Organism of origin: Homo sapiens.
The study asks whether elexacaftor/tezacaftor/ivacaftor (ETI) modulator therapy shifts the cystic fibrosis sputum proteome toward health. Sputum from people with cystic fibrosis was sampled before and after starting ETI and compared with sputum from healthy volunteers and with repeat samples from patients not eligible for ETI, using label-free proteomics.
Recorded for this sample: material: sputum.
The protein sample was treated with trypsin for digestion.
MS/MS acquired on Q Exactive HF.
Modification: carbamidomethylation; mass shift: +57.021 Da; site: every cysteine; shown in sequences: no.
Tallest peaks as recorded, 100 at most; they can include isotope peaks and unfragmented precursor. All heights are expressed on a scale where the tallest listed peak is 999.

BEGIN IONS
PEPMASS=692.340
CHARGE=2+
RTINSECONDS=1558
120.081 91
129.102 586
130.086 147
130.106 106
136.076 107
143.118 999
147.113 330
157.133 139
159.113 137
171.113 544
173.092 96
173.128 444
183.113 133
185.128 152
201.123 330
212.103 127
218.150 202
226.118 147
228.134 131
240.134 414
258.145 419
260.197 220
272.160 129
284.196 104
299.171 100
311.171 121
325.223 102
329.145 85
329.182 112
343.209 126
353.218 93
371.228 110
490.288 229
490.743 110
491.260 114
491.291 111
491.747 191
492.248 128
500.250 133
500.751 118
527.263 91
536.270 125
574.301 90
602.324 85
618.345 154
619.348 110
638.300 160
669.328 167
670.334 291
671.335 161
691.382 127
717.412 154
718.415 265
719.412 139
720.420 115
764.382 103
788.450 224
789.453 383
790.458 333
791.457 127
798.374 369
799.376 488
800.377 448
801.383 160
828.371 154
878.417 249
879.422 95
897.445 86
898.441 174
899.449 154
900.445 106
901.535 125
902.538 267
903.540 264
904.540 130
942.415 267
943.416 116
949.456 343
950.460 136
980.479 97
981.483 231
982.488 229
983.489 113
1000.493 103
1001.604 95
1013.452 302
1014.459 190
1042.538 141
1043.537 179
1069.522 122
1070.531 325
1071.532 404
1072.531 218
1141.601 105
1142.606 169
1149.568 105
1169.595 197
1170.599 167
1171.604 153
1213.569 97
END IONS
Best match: GISLANW(+3.99)M(+15.99)CLAK (good)
PTMs: oxidation to kynurenine on W7 and oxidation on M8
Calculated mass: 1382.6686 Da
Intensity explained: 36%
Cleavages seen: 9 of 11
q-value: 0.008
Protein match: Lysozyme C (LYZ, P61626)
Location: 40-51
Taxon: Homo sapiens
Order not shown by the fragments: G1-I2, C9-L10
Ions assigned: 129.102 y1-H2O, 130.086 y1-NH3, 130.106 y1-H2O 13C, 143.118 a2, 147.113 y1, 171.113 b2, 201.123 y2-NH3, 218.150 y2, 240.134 b3-H2O, 258.145 b3, 272.160 internal SLA, 299.171 internal LAN, 353.218 b4-H2O, 371.228 b4, 491.260 y4, 574.301 y5-CH4SO, 638.300 y5, 828.371 y6, 878.417 y7-CH4SO, 879.422 y7-CH4SO 13C, 942.415 y7, 943.416 y7 13C, 949.456 y8-CH4SO, 950.460 y8-CH4SO 13C, 1013.452 y8, 1014.459 y8 13C, 1149.568 y10-CH4SO, 1213.569 y10